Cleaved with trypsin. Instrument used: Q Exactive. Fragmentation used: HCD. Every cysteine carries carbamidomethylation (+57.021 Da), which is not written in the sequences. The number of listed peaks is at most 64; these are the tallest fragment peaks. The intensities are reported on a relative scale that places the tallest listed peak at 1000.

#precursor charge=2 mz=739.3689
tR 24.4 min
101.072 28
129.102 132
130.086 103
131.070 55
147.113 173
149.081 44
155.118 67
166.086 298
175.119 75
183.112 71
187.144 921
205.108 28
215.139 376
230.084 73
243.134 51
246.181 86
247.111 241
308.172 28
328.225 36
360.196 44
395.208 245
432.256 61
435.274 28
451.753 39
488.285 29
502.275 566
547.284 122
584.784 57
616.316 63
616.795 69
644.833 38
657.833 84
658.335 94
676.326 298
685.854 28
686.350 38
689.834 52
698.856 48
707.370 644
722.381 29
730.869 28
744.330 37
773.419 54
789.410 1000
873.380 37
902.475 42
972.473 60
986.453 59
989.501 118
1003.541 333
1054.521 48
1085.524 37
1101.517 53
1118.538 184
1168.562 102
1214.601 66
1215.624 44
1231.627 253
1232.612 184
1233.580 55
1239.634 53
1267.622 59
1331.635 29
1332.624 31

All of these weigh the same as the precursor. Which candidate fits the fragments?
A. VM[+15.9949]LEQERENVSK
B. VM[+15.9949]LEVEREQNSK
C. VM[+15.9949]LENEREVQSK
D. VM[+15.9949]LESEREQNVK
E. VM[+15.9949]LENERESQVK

Choose D, VM[+15.9949]LESEREQNVK. How many b and y ions does each candidate match? 9 for A, 9 for B, 9 for C, 14 for D and 11 for E.

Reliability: very strong, 99%
Fragment ions:
147.113: y(1)
246.181: y(2)
488.285: y(4)
773.419: y(6)
902.475: y(7)
989.501: y(8)
1118.538: y(9)
1231.627: y(10)
616.316: y(10)²⁺
689.834: y(11)²⁺
247.111: b(2)
360.196: b(3)
616.795: b(10)²⁺
1331.635: b(11)
129.102: y(1)-H2O
130.086: y(1)-NH3
972.473: y(8)-NH3
1101.517: y(9)-NH3
1214.601: y(10)-NH3
657.833: y(11)-CH4SO²⁺
183.112: b(2)-CH4SO
1054.521: b(9)-CH4SO
1168.562: b(10)-CH4SO
1267.622: b(11)-CH4SO
707.370: p-CH4SO²⁺
730.869: p-NH3²⁺
101.072: Q immonium
658.335: y(11)-CH4SO²⁺ M+1